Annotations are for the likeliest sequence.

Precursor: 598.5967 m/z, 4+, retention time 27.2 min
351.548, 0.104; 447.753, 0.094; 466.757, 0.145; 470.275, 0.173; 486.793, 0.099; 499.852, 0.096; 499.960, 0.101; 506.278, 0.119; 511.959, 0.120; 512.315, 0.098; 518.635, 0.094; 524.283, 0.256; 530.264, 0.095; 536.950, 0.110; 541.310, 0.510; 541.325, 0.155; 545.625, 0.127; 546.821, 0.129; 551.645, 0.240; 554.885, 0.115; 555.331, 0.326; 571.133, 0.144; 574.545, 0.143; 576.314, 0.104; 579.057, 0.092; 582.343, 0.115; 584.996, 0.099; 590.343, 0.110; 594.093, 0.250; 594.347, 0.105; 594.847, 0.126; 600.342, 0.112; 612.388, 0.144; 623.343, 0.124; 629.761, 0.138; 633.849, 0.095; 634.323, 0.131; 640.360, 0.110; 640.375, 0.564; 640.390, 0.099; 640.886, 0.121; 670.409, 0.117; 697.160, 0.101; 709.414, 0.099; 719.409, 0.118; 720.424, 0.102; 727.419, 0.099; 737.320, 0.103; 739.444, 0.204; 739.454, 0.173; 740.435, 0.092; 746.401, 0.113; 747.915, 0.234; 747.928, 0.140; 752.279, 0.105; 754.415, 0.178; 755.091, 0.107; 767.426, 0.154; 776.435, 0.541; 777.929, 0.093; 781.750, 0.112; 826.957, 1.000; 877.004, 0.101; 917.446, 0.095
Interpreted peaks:
- y6, 754.415
- y9^3+ +KAV, 351.548
- y10^2+ +G, 555.331
- y14^2+, 719.409
- y15^2+ +G, 747.928
- y16^2+ +G, 776.435
- y17^2+ +T, 826.957
- y17^3+, 551.645
- y23^3+, 755.091
- b4, 470.275
- b5 +A, 541.310
- b6 +V, 640.375
- b7 +V, 739.444
- b11^2+, 506.278
- y10-17^2+, 546.821
- y16-18^2+, 767.426
- b5-17, 524.283
- b6-17, 623.343
- b13-18^2+, 576.314
- precursor-18^4+, 594.093
- precursor-17^4+, 594.347
Best match: KNQVAVVTGGGTGIGKAVSRELLH - very strong, 99%
PTMs: none | Formula: C103H179N33O32 | Precursor mass error: +7.6 ppm | Explained intensity: 52% | Backbone bonds with an ion: 12 of 23 | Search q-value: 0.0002 | Neutral mass: 2390.358 Da

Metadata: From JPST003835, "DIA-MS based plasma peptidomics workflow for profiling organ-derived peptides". The material is from Mus musculus. Conditions of this sample: material: liver; extract: endogenous peptide extract. Digestion: none; peptides measured without protease treatment. Mass spectrometer used: timsTOF HT.